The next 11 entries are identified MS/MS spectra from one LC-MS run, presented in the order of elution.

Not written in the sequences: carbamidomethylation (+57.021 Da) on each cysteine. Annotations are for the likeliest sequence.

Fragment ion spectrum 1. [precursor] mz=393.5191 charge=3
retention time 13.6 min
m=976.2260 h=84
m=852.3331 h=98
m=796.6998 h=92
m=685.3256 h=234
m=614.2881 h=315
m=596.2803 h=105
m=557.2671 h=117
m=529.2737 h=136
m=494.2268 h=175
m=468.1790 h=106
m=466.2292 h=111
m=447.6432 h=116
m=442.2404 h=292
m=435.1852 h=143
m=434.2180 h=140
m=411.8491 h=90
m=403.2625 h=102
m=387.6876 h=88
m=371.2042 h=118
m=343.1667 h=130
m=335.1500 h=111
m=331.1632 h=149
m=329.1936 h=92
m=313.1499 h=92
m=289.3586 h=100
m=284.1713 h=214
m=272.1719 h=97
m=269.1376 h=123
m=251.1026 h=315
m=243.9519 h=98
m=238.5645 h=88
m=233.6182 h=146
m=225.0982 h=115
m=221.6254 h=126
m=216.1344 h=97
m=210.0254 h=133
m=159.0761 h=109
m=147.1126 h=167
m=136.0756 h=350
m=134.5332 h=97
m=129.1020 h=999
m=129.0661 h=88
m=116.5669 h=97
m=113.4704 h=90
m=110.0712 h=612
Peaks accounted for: 147.1126 y1, 284.1713 y2, 371.2042 y3, 442.2404 y4, 221.6254 y4++, 557.2671 y5, 614.2881 y6, 685.3256 y7, 343.1667 y7++, 216.1344 b2, 331.1632 b3, 494.2268 b4, 129.1020 y1-H2O, 596.2803 y6-H2O, 313.1499 b3-H2O, 466.2292 a4, 129.0661 int. AG, 159.0761 int. AS, 225.0982 int. SH, 110.0712 imm. H, 136.0756 imm. Y
Match: SKDYAGDASHK (0.99)
Share of listed intensity explained: 63%
Cleavages seen: 9 of 10
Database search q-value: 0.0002
Neutral mass: 1177.535 Da

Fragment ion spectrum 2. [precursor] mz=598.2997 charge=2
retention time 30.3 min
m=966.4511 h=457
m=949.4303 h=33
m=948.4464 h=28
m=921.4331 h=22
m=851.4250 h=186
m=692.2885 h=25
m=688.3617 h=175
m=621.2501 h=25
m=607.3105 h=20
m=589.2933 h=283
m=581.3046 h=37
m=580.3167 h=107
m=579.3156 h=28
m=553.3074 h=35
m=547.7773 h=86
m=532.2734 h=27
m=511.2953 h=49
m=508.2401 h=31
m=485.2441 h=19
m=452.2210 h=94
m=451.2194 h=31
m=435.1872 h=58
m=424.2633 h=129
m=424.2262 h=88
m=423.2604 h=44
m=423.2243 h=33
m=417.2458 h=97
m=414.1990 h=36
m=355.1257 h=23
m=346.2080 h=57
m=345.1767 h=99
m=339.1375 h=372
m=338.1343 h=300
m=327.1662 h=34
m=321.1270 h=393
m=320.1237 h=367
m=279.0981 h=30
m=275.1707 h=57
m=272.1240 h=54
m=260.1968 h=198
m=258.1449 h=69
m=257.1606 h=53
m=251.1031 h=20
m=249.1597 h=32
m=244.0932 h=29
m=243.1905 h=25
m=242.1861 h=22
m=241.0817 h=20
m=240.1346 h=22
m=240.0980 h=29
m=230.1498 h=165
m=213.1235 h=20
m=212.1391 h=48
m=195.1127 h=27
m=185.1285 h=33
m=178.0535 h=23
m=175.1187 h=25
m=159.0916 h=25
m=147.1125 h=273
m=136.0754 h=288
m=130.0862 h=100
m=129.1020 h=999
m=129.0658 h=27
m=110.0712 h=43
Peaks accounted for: 147.1125 y1, 275.1707 y2, 346.2080 y3, 417.2458 y4, 532.2734 y5, 589.2933 y6, 688.3617 y7, 851.4250 y8, 966.4511 y9, 547.7773 y10++, 230.1498 b2, 345.1767 b3, 508.2401 b4, 607.3105 b5, 921.4331 b9, 129.1020 y1-H2O, 130.0862 y1-NH3, 257.1606 y2-H2O, 258.1449 y2-NH3, 948.4464 y9-H2O, 949.4303 y9-NH3, 212.1391 b2-H2O, 213.1235 b2-NH3, 327.1662 b3-H2O, 579.3156 a5, 244.0932 int. GDA, 251.1031 int. DY-CO, 272.1240 int. VGD, 279.0981 int. DY, 435.1872 int. DYVG, 136.0754 imm. Y
Match: TKDYVGDAAQK (0.99)
Share of listed intensity explained: 59%
Cleavages seen: 10 of 10
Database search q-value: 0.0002
Neutral mass: 1194.585 Da

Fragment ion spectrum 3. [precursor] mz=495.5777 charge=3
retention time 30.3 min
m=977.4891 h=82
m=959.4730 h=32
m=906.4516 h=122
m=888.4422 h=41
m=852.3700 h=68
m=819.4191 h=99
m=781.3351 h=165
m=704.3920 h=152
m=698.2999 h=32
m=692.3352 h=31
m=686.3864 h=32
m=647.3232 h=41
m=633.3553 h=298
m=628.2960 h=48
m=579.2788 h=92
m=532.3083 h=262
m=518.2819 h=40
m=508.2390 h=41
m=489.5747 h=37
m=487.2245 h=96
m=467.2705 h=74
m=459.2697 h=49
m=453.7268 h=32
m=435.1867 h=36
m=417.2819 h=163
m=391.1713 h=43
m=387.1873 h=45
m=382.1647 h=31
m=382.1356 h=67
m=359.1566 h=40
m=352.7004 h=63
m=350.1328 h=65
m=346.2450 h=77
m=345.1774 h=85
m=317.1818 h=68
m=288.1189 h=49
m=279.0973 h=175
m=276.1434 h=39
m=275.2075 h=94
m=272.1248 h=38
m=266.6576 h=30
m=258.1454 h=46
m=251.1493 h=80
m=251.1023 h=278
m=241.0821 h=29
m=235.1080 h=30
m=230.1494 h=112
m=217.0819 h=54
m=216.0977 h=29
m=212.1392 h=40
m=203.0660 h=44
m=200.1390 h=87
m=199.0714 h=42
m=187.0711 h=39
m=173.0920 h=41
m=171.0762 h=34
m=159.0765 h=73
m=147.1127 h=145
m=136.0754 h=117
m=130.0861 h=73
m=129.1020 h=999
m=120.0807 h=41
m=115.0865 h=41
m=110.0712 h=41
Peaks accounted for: 147.1127 y1, 275.2075 y2, 346.2450 y3, 417.2819 y4, 532.3083 y5, 266.6576 y5++, 633.3553 y6, 317.1818 y6++, 704.3920 y7, 352.7004 y7++, 819.4191 y8, 906.4516 y9, 453.7268 y9++, 977.4891 y10, 628.2960 y12++, 692.3352 y13++, 230.1494 b2, 345.1774 b3, 173.0920 b3++, 508.2390 b4, 579.2788 b5, 781.3351 b7, 391.1713 b7++, 852.3700 b8, 129.1020 y1-H2O, 130.0861 y1-NH3, 258.1454 y5-NH3++, 686.3864 y7-H2O, 888.4422 y9-H2O, 959.4730 y10-H2O, 212.1392 b2-H2O, 382.1647 b7-H2O++, 489.5747 prec-H2O+++, 159.0765 int. AS, 187.0711 int. DA, 199.0714 int. TD-H2O, 200.1390 int. AK, 203.0660 int. SD, 217.0819 int. TD, 235.1080 int. YA, 251.1023 int. DY-CO, 279.0973 int. DY, 288.1189 int. DAT, 350.1328 int. DYA, 359.1566 int. ATDA, 136.0754 imm. Y
Match: TKDYASDATDAAKK (0.99)
Share of listed intensity explained: 85%
Cleavages seen: 13 of 13
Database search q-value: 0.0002
Neutral mass: 1483.711 Da

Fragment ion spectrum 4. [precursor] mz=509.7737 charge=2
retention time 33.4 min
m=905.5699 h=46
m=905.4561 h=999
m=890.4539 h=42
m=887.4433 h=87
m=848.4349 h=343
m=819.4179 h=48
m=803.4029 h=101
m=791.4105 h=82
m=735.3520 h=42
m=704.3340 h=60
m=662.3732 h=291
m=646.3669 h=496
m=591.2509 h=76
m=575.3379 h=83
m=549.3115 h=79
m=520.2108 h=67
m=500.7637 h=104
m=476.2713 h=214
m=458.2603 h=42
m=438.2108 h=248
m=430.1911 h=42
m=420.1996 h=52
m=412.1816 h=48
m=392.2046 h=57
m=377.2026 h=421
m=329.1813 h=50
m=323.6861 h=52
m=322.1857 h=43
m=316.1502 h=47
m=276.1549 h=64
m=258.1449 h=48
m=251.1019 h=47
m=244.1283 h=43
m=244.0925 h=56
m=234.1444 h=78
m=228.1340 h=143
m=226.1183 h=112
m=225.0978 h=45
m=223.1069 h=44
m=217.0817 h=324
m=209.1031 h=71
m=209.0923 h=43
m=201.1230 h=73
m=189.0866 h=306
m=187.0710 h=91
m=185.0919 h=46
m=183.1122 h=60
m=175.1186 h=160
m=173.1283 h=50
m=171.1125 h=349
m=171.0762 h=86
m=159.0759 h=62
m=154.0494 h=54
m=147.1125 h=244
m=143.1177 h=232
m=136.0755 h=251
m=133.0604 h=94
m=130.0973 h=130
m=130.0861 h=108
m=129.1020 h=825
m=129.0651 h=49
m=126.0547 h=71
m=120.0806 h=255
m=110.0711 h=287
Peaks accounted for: 147.1125 y1, 276.1549 y2, 377.2026 y3, 476.2713 y4, 575.3379 y5, 662.3732 y6, 791.4105 y7, 848.4349 y8, 905.4561 y9, 171.1125 b2, 228.1340 b3, 129.1020 y1-H2O, 130.0861 y1-NH3, 258.1449 y2-H2O, 458.2603 y4-H2O, 887.4433 y9-H2O, 143.1177 a2, 500.7637 prec-H2O++, 159.0759 int. GE-CO, 173.1283 int. VT-CO, 183.1122 int. VT-H2O, 187.0710 int. GE, 189.0866 int. ES-CO, 201.1230 int. VT, 217.0817 int. ES, 244.0925 int. GGE, 316.1502 int. ESV
Match: LGGESVVTEK (0.99)
Share of listed intensity explained: 61%
Cleavages seen: 9 of 9
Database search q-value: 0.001
Neutral mass: 1017.533 Da

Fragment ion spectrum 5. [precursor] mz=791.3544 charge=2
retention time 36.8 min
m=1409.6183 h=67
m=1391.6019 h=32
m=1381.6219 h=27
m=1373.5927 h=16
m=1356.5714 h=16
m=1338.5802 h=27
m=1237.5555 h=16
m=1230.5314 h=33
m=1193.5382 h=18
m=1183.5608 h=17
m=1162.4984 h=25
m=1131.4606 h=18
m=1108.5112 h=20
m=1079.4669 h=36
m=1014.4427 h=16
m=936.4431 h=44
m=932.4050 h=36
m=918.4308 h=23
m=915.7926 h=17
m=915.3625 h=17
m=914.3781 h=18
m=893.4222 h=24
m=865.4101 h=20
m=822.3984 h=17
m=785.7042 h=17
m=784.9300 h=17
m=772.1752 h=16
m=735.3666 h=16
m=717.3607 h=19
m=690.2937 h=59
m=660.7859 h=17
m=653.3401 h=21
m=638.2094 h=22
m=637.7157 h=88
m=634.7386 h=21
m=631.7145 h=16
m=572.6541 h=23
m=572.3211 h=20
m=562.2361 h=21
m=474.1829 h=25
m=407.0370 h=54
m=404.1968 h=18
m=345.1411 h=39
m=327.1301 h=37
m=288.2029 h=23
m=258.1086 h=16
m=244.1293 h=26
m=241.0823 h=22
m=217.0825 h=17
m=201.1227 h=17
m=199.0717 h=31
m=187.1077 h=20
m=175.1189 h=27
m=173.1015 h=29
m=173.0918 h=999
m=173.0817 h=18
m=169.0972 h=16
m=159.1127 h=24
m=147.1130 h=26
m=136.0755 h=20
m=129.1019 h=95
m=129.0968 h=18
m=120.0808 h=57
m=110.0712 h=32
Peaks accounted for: 173.0918 y2, 244.1293 y3, 217.0825 b2, 345.1411 b3, 474.1829 b4, 932.4050 b9, 1079.4669 b10, 1338.5802 b13, 1409.6183 b14, 199.0717 b2-H2O, 327.1301 b3-H2O, 914.3781 b9-H2O, 915.3625 b9-NH3, 1162.4984 b11-H2O, 660.7859 b13-H2O++, 1391.6019 b14-H2O, 1381.6219 a14, 169.0972 int. AP, 258.1086 int. QE, 120.0808 imm. F
Match: DTQEGGSKEFTTGAPG (0.90)
Share of listed intensity explained: 58%
Cleavages seen: 7 of 15
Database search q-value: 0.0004
Species: Glycine max
Neutral mass: 1580.694 Da

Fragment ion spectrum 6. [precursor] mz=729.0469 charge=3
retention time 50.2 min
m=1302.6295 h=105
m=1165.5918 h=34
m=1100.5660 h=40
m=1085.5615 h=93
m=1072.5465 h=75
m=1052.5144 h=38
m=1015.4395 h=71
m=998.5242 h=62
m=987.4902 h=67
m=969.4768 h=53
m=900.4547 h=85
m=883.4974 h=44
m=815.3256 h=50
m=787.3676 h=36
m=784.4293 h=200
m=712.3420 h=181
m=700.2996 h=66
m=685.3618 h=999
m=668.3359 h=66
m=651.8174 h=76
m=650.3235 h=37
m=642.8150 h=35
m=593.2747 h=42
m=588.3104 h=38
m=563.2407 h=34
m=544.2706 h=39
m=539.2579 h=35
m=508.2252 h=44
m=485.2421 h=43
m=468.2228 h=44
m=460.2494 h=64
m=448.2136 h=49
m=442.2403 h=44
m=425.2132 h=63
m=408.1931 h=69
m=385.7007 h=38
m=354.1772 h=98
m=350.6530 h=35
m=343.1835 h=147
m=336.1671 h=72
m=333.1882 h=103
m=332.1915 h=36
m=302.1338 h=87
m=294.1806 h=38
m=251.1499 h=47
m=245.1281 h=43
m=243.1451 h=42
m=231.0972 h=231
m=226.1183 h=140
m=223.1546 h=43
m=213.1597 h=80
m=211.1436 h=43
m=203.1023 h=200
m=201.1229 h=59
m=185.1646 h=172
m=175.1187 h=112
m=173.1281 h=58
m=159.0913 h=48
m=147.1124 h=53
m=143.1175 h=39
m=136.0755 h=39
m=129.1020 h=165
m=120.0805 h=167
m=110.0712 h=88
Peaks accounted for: 147.1124 y1, 332.1915 y3, 460.2494 y4, 588.3104 y5, 685.3618 y6, 343.1835 y6++, 784.4293 y7, 883.4974 y8, 998.5242 y9, 1085.5615 y10, 231.0972 b2, 302.1338 b3, 544.2706 b5, 787.3676 b7, 900.4547 b8, 987.4902 b9, 1100.5660 b10, 1302.6295 b12, 651.8174 b12++, 129.1020 y1-H2O, 243.1451 y2-H2O, 442.2403 y4-H2O, 668.3359 y6-NH3, 712.3420 b6-H2O, 969.4768 b9-H2O, 485.2421 b9-H2O++, 642.8150 b12-H2O++, 203.1023 a2, 173.1281 int. IS-CO, 201.1229 int. IS, 226.1183 int. PQ, 354.1772 int. PQQ, 425.2132 int. PQQA, 539.2579 int. PQQAN, 159.0913 imm. W
Match: TEANKWGISLSDVVPQQANK (0.99)
Share of listed intensity explained: 68%
Cleavages seen: 15 of 19
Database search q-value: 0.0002
Neutral mass: 2184.119 Da

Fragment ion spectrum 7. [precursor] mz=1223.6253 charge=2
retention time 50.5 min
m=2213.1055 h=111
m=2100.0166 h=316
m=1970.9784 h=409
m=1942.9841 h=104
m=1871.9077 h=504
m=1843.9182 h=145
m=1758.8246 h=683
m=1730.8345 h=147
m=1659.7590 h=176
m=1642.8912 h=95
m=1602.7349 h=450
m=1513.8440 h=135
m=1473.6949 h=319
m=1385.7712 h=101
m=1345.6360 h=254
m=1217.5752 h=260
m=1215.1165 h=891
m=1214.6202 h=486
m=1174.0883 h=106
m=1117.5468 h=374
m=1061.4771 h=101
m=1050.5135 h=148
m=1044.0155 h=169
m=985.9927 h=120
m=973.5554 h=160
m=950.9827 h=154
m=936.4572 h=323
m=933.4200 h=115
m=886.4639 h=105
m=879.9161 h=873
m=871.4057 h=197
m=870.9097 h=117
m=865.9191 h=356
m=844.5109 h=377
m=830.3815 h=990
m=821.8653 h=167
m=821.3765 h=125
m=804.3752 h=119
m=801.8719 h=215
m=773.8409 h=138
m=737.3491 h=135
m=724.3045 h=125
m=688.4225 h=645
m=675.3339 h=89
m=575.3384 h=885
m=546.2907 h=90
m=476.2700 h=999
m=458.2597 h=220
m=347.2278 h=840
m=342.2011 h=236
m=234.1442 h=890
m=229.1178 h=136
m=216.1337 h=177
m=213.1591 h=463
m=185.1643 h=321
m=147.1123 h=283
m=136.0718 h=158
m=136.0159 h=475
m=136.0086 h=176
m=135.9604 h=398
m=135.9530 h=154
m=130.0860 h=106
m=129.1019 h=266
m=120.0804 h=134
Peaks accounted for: 147.1123 y1, 234.1442 y2, 347.2278 y3, 476.2700 y4, 575.3384 y5, 688.4225 y6, 844.5109 y8, 973.5554 y9, 1385.7712 y12, 886.4639 y15++, 950.9827 y16++, 1044.0155 y18++, 1117.5468 y19++, 1174.0883 y20++, 213.1591 b2, 546.2907 b5, 675.3339 b6, 804.3752 b7, 933.4200 b8, 1061.4771 b9, 1217.5752 b10, 1345.6360 b11, 1473.6949 b12, 737.3491 b12++, 1602.7349 b13, 801.8719 b13++, 1659.7590 b14, 830.3815 b14++, 1758.8246 b15, 879.9161 b15++, 1871.9077 b16, 936.4572 b16++, 1970.9784 b17, 985.9927 b17++, 2100.0166 b18, 1050.5135 b18++, 2213.1055 b19, 129.1019 y1-H2O, 130.0860 y1-NH3, 216.1337 y2-H2O, 458.2597 y4-H2O, 821.3765 b14-H2O++, 821.8653 b14-NH3++, 870.9097 b15-H2O++, 871.4057 b15-NH3++, 185.1643 a2, 1730.8345 a15, 1843.9182 a16, 1942.9841 a17, 1214.6202 prec-H2O++, 1215.1165 prec-NH3++, 229.1178 int. VE, 342.2011 int. IVE, 120.0804 imm. F
Match: VLFGEEEEQRQQEGVIVELSK (0.99)
Share of listed intensity explained: 89%
Cleavages seen: 19 of 20
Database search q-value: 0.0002
Neutral mass: 2445.236 Da

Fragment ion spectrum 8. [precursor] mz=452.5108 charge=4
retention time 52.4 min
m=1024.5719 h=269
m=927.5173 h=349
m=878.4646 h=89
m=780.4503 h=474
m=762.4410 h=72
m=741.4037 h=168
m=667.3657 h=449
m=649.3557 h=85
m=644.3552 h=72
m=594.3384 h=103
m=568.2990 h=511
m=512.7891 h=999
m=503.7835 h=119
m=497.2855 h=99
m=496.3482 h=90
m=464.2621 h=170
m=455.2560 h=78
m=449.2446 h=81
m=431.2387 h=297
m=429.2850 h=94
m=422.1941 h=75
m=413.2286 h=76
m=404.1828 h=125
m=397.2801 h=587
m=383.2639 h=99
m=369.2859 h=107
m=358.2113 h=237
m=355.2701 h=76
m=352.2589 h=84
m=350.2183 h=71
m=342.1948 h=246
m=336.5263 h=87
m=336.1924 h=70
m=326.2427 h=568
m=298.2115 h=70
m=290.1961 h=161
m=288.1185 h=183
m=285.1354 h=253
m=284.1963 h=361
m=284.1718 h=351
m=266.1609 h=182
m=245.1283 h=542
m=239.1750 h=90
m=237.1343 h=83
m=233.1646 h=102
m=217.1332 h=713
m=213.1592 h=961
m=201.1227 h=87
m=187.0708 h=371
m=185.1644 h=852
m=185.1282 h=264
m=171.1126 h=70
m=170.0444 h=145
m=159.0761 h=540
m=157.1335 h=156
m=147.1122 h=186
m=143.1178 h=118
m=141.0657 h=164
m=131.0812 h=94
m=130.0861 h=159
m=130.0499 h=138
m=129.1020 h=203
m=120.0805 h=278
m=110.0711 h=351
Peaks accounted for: 147.1122 y1, 284.1718 y2, 431.2387 y3, 568.2990 y4, 667.3657 y5, 780.4503 y6, 927.5173 y7, 464.2621 y7++, 1024.5719 y8, 512.7891 y8++, 342.1948 y8+++, 741.4037 y13++, 213.1592 b2, 326.2427 b3, 397.2801 b4, 496.3482 b5, 129.1020 y1-H2O, 130.0861 y1-NH3, 266.1609 y2-H2O, 413.2286 y3-H2O, 185.1644 a2, 369.2859 a4, 131.0812 int. TG-CO, 141.0657 int. TG-H2O, 143.1178 int. AV-CO, 157.1335 int. LA-CO, 159.0761 int. TG, 171.1126 int. AV, 185.1282 int. LA, 187.0708 int. GE, 201.1227 int. VT, 217.1332 int. PF-CO, 237.1343 int. VH, 245.1283 int. PF, 284.1963 int. VLA, 285.1354 int. HF, 288.1185 int. TGE, 350.2183 int. LVH, 358.2113 int. PFL, 383.2639 int. VLAV, 422.1941 int. HFH, 497.2855 int. FLVH, 594.3384 int. PFLVH, 110.0711 imm. H, 120.0805 imm. F
Match: LVLAVTGEPFLVHFHK (0.99)
Share of listed intensity explained: 88%
Cleavages seen: 12 of 15
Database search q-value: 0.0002
Neutral mass: 1806.014 Da

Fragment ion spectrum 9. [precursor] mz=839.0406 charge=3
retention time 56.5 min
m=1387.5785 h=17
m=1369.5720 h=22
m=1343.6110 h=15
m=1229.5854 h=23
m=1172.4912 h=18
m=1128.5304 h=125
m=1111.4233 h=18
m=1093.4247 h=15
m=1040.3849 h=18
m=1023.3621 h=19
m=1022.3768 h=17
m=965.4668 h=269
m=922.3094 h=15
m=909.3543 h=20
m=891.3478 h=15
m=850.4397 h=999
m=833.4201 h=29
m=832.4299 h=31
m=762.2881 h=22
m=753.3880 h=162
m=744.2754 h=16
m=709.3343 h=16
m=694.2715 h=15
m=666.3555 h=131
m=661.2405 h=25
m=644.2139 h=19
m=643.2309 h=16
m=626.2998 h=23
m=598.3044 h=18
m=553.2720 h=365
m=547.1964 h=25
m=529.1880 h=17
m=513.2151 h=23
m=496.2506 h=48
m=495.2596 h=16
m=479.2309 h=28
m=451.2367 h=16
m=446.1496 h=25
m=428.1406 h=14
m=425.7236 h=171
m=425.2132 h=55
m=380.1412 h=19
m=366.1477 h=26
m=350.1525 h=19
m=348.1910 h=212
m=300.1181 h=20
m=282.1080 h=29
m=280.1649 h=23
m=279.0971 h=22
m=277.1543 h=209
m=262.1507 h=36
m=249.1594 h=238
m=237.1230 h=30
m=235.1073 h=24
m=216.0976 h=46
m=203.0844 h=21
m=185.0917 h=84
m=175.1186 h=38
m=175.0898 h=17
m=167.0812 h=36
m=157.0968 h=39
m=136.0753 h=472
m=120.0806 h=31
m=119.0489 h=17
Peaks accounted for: 175.1186 y1, 262.1507 y2, 425.2132 y3, 496.2506 y4, 553.2720 y5, 666.3555 y6, 753.3880 y7, 850.4397 y8, 425.7236 y8++, 965.4668 y9, 1128.5304 y10, 1229.5854 y11, 1343.6110 y12, 277.1543 b2, 348.1910 b3, 479.2309 b4, 626.2998 b5, 1172.4912 b10, 1387.5785 b12, 832.4299 y8-H2O, 833.4201 y8-NH3, 709.3343 b6-H2O, 1369.5720 b12-H2O, 249.1594 a2, 451.2367 a4, 598.3044 a5, 157.0968 int. PS-CO, 167.0812 int. PS-H2O, 175.0898 int. AM-CO, 185.0917 int. PS, 203.0844 int. AM, 216.0976 int. TN, 235.1073 int. YA, 279.0971 int. YD, 282.1080 int. DPS-H2O, 300.1181 int. DPS, 350.1525 int. AMF, 366.1477 int. YAM, 380.1412 int. TYD, 446.1496 int. NTDD, 513.2151 int. YAMF, 120.0806 imm. F, 136.0753 imm. Y
Match: IYAMFTNTDDNTYDPSIGAYSR (0.99)
Share of listed intensity explained: 92%
Cleavages seen: 16 of 21
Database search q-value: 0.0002
Neutral mass: 2514.100 Da

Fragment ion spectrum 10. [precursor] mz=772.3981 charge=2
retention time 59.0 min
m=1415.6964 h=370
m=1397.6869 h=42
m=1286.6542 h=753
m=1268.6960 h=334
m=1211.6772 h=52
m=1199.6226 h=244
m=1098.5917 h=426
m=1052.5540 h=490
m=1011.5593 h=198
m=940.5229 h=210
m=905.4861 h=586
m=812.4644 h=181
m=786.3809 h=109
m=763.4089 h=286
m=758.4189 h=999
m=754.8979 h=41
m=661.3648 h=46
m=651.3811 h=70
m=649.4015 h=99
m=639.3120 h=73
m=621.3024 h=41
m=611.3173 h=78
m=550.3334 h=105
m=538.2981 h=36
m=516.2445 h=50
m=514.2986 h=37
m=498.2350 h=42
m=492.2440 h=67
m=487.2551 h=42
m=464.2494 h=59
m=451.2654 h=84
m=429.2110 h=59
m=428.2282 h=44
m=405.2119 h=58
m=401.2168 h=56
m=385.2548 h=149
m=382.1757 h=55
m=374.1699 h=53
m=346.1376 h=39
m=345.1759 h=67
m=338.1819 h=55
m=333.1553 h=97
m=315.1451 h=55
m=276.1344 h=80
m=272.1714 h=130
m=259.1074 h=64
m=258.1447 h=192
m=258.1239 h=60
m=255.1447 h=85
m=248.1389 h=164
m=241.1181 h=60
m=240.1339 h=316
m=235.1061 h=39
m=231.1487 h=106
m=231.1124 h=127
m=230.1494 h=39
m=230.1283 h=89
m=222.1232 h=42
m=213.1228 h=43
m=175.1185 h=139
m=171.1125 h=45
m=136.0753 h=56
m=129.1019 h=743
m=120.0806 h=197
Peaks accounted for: 175.1185 y1, 272.1714 y2, 385.2548 y3, 514.2986 y4, 661.3648 y5, 758.4189 y6, 905.4861 y7, 1052.5540 y8, 1199.6226 y9, 1286.6542 y10, 1415.6964 y11, 258.1447 b2, 345.1759 b3, 492.2440 b4, 639.3120 b5, 786.3809 b6, 255.1447 y2-NH3, 1397.6869 y11-H2O, 240.1339 b2-H2O, 241.1181 b2-NH3, 621.3024 b5-H2O, 230.1494 a2, 464.2494 a4, 611.3173 a5, 235.1061 int. SF, 374.1699 int. PFE, 382.1757 int. SFF, 487.2551 int. PFEL, 120.0806 imm. F
Match: KESFFFPFELPR (0.99)
Share of listed intensity explained: 56%
Cleavages seen: 11 of 11
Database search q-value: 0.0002
Neutral mass: 1542.782 Da
Another precursor seems to contribute: QFGLSAQYVVLYR, 2+, precursor 772.42. Ions: 276.1344 b2, 333.1553 b3, 338.1819 y2, 451.2654 y3, 550.3334 y4, 649.4015 y5, 812.4644 y6, 940.5229 y7, 1011.5593 y8, 1098.5917 y9, 1211.6772 y10, 1268.6960 y11

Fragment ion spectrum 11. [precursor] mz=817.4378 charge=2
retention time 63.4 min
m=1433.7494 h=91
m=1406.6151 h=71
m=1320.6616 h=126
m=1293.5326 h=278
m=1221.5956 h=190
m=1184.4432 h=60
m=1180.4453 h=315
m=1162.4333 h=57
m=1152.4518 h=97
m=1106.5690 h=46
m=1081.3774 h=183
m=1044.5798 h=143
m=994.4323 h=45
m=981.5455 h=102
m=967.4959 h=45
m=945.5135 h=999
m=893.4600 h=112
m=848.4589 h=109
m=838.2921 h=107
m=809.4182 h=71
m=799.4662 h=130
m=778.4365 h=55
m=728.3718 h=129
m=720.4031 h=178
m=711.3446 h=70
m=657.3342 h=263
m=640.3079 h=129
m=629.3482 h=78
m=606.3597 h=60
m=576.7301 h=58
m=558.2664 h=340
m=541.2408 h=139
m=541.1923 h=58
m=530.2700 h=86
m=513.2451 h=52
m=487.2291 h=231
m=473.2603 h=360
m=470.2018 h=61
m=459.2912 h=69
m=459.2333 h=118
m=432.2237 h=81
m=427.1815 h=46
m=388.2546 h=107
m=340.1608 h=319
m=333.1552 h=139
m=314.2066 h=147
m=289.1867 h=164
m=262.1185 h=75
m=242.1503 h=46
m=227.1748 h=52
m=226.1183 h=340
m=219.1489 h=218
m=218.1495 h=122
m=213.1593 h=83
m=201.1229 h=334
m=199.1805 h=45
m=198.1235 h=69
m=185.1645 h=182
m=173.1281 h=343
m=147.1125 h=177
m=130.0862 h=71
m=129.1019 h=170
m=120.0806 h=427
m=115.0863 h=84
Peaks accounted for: 147.1125 y1, 778.4365 y6, 893.4600 y7, 1106.5690 y9, 1221.5956 y10, 1320.6616 y11, 1433.7494 y12, 201.1229 b2, 314.2066 b3, 129.1019 y1-H2O, 130.0862 y1-NH3, 173.1281 a2, 120.0806 imm. F
Match: TVLVDNVDFLEELK (0.99)
Share of listed intensity explained: 23%
Cleavages seen: 7 of 13
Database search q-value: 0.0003
Neutral mass: 1632.861 Da

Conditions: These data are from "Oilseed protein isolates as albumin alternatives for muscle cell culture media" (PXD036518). Recorded for this sample: organism: Glycine max; material: soybean protein isolate; extract: alkaline extraction, acid precipitation, soluble at pH 7.2, ultrafiltration 3 kDa. Protein digestion was performed with trypsin. Acquisition: HCD on Orbitrap Exploris 480.